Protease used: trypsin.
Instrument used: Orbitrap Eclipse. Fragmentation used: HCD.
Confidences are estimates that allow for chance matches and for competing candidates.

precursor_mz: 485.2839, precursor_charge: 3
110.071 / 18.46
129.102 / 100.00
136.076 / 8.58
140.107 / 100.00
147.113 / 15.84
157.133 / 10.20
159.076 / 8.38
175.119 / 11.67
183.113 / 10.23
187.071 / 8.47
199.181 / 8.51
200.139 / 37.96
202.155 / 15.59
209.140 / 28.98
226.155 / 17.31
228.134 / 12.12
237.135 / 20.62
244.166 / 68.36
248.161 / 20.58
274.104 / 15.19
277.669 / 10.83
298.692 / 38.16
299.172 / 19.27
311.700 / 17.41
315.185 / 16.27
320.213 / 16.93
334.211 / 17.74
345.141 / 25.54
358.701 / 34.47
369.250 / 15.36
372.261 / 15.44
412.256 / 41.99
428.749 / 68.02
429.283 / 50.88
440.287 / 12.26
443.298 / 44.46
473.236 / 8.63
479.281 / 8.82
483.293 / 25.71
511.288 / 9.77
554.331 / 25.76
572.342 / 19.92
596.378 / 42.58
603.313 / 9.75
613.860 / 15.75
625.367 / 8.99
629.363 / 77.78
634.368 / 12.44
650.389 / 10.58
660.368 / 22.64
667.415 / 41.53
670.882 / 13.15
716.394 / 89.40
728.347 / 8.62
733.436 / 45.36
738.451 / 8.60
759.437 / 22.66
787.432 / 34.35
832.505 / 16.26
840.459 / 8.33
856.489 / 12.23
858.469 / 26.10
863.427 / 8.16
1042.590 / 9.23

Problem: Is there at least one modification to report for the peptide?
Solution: Yes, the following: propionylation on K3 and propionylation on K4.

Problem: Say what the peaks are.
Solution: 147.113 y1, 244.166 y2, 372.261 y3, 443.298 y4, 572.342 y5, 629.363 y6, 315.185 y6++, 716.394 y7, 358.701 y7++, 787.432 y8, 858.469 y9, 1042.590 y10, 613.860 y11++, 670.882 y12++, 228.134 b2, 412.256 b3, 596.378 b4, 298.692 b4++, 667.415 b5, 334.211 b5++, 738.451 b6, 129.102 y1-H2O, 226.155 y2-H2O, 554.331 y5-H2O, 277.669 y5-H2O++, 840.459 y9-H2O, 650.389 b5-NH3, 200.139 a2, 479.281 p-H2O+++, 159.076 internal-AS, 187.071 internal-GE, 274.104 internal-SGE, 299.172 internal-NK(prop), 345.141 internal-ASGE, 369.250 internal-K(prop)K(prop), 440.287 internal-K(prop)K(prop)A, 483.293 internal-NK(prop)K(prop)

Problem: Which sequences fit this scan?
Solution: LNK(prop)K(prop)AASGEAKPK
Match probability: 0.90

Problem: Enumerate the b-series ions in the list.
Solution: b2, b3, b4, b5 and b6.

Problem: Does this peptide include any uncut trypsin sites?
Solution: Zero.

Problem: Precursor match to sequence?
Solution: Referenced to the computed m/z of 485.2840, the error is -0.1 ppm.

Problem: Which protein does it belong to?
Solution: Histone H1.4 (H1-4, P10412, Homo sapiens), residues 107 to 119; number of other genes with the same peptide: 2.